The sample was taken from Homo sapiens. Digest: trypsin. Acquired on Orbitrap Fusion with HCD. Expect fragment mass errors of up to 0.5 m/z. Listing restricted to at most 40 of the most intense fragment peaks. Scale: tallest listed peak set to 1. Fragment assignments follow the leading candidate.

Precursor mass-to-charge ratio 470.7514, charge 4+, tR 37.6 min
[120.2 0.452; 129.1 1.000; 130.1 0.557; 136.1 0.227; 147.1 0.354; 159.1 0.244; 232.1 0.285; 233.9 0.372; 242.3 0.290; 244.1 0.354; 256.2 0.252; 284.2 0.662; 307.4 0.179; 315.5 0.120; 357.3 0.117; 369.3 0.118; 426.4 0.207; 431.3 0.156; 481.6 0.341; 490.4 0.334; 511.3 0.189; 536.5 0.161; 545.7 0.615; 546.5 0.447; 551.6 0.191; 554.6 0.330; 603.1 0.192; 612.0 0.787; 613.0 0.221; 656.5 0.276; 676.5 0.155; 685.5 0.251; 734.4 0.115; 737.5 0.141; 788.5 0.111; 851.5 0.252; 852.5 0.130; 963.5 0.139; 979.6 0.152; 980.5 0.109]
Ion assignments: 120.2 (imm F), 129.1 (y1-H2O), 136.1 (imm Y), 147.1 (y1), 159.1 (imm W), 242.3 (y2-H2O), 256.2 (b4 2+), 369.3 (y6 2+), 426.4 (y7 2+), 490.4 (y8 2+), 511.3 (b4), 554.6 (y9 2+), 612.0 (y10 2+), 676.5 (y11-H2O 2+), 685.5 (y11 2+), 737.5 (y6), 851.5 (y7), 852.5 (y7 iso1), 979.6 (y8), 980.5 (y8 iso1)
What it could be:
* KVPWFDQQNGRTYLK - almost certain, 99%
Chemical formula: C87H130N24O23
Calculated monoisotopic mass: 1878.9741 Da
Precursor mass error: +1.3 ppm
Cleavages seen: 7 of 14
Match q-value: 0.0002
From protein: Histone H1.10 (H1-10, Q92522)
Residues: 76-90
Precursor neutral mass: 1878.976 Da
Order not fixed by the main ion series: K1-W4, G10-L14